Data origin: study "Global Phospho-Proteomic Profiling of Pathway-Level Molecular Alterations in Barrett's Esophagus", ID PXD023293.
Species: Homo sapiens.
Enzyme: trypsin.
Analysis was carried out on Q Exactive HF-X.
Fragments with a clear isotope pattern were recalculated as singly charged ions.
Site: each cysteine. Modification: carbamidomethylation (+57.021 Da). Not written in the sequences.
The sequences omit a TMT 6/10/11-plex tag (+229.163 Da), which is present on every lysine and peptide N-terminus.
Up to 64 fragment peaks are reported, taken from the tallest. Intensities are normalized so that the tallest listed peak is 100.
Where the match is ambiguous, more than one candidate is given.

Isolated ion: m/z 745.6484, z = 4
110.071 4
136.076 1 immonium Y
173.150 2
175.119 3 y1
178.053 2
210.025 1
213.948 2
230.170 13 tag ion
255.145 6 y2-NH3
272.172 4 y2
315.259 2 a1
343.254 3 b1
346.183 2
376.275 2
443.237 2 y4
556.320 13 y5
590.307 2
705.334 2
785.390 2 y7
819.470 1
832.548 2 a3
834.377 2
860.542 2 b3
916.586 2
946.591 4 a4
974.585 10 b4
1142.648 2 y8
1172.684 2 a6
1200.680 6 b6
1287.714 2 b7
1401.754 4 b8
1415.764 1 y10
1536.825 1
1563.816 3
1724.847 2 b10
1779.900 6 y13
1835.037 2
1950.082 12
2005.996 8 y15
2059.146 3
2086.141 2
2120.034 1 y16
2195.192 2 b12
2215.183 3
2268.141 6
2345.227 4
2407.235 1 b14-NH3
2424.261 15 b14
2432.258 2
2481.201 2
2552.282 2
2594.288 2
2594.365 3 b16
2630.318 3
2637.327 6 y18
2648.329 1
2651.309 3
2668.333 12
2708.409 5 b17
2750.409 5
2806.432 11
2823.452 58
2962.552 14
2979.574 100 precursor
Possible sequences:
- ICKNPESNYCLKNDLGNPR (confidence 0.99)
PTMs: only the fixed ones | Precursor error: -1.0 ppm | Matched intensity: 57% | Bond coverage: 15 of 18 | Taxon: Homo sapiens